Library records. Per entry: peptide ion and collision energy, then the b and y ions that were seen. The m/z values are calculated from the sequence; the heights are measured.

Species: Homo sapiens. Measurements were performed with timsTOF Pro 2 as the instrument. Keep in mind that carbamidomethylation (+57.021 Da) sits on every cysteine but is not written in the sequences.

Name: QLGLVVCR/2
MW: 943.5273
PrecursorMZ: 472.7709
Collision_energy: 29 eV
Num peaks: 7
242.150 21 b2
335.150 21 y2
434.218 15 y3
533.286 30 y4
646.370 21 y5
703.392 100 y6
816.476 4 y7

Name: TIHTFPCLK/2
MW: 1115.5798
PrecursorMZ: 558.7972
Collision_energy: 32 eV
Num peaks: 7
420.228 100 y3
453.246 49 b4
517.280 75 y4
600.314 91 b5
664.349 49 y5
765.396 60 y6
902.455 58 y7

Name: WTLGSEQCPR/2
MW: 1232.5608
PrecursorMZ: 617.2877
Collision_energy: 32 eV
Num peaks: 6
432.202 44 y3
560.261 28 y4
776.336 100 y6
833.357 52 y7
946.441 63 y8
1047.489 51 y9

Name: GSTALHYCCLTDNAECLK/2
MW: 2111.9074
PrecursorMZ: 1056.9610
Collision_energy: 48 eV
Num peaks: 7
420.228 100 y3
549.270 52 y4
567.289 96 b6
620.307 89 y5
730.352 87 b7
734.350 54 y6
1163.497 63 b10

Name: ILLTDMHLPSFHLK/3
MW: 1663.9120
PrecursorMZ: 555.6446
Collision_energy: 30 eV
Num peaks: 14
397.256 26 y3
544.324 9 y4
555.300 19 y9(2+)
556.334 13 b5
612.813 23 y10(2+)
631.356 17 y5
663.337 28 y11(2+)
719.879 26 y12(2+)
728.409 100 y6
776.421 31 y13(2+)
824.433 8 b7
841.493 13 y7
978.552 19 y8
1109.592 13 y9

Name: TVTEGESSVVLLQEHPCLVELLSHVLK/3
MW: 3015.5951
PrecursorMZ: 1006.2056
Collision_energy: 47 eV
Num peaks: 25
302.171 35 b3
488.235 46 b5
496.324 25 y4
617.278 28 b6
704.310 20 b7
704.405 45 y12(2+)
772.935 40 y13(2+)
809.524 25 y7
837.456 19 y14(2+)
890.410 15 b9
901.485 65 y15(2+)
938.567 29 y8
958.027 37 y16(2+)
989.479 100 b10
1014.569 50 y17(2+)
1037.635 19 y9
1064.103 46 y18(2+)
1113.638 25 y19(2+)
1157.154 23 y20(2+)
1200.670 40 y21(2+)
1293.702 29 y23(2+)
1358.223 19 y24(2+)
1407.803 24 y12
1408.747 50 y25(2+)
1472.748 20 b14

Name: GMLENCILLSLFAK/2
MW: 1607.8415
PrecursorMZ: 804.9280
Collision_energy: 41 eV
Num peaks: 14
302.153 27 b3
365.218 34 y3
431.196 54 b4
478.302 32 y4
545.239 36 b5
565.334 100 y5
678.419 51 y6
705.269 43 b6
791.503 76 y7
904.587 42 y8
1064.617 19 y9
1178.660 24 y10
1307.703 20 y11
1420.787 35 y12